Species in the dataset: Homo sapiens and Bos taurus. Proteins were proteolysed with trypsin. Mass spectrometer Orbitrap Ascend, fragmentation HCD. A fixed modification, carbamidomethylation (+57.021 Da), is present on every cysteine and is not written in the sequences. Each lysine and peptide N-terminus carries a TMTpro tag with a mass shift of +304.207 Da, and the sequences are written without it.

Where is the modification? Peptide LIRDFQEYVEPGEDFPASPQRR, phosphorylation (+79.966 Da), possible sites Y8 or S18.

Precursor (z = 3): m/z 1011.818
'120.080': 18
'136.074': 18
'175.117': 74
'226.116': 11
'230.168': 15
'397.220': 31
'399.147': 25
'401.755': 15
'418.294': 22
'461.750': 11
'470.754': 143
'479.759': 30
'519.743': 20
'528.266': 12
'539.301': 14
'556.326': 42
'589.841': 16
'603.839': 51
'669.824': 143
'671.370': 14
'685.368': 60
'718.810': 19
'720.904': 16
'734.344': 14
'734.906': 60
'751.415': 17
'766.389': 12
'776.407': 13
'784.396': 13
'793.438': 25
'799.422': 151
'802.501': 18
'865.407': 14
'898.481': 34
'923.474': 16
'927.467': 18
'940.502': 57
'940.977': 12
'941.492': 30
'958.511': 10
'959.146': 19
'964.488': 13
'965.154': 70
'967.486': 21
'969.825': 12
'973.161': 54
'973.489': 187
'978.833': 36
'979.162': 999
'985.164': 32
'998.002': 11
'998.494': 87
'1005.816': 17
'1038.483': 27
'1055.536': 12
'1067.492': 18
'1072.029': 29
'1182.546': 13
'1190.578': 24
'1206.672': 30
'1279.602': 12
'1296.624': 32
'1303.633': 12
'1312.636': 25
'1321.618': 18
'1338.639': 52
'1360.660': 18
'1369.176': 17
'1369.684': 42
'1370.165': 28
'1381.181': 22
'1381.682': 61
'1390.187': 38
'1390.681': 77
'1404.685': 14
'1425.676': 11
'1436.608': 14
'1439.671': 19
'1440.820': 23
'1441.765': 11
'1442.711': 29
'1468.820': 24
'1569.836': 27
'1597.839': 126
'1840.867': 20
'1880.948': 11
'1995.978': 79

Modification site S18, peptide LIRDFQEYVEPGEDFPAS[Phospho]PQRR. The fragment evidence, b10(2+) at 799.422, b14(2+) at 998.494 and b10 at 1597.839, agrees with S18 but not with Y8.

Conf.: confident, 99%
Ions assigned: 120.080 (F immonium), 136.074 (Y immonium), 175.117 (y1), 226.116 (internal PQ), 397.220 (y7-H3PO4(2+)), 399.147 (internal PGED), 401.755 (b4(2+)), 418.294 (b1), 470.754 (y8-H3PO4(2+)), 519.743 (y8(2+)), 528.266 (y9-H3PO4(2+)), 539.301 (y4-NH3), 556.326 (y4), 603.839 (b7(2+)), 669.824 (y12-H3PO4(2+)), 685.368 (b8(2+)), 718.810 (y12(2+)), 734.344 (y13-H3PO4(2+)), 734.906 (b9(2+)), 793.438 (y7-H3PO4), 799.422 (b10(2+)), 802.501 (b4), 865.407 (y15-H3PO4(2+)), 940.502 (y8-H3PO4), 940.977 (b13(2+)), 979.162 (parent-H3PO4(3+)), 998.494 (b14(2+)), 1005.816 (parent-H2O(3+)), 1038.483 (y8), 1055.536 (y9-H3PO4), 1067.492 (y18-H3PO4(2+)), 1072.029 (b15(2+)), 1190.578 (b18-H3PO4(2+)), 1206.672 (b7), 1338.639 (y12-H3PO4), 1381.181 (b21-H3PO4(2+)), 1381.682 (b21-H3PO4(2+) 13C), 1436.608 (y12), 1569.836 (a10), 1597.839 (b10), 1880.948 (b13), 1995.978 (b14)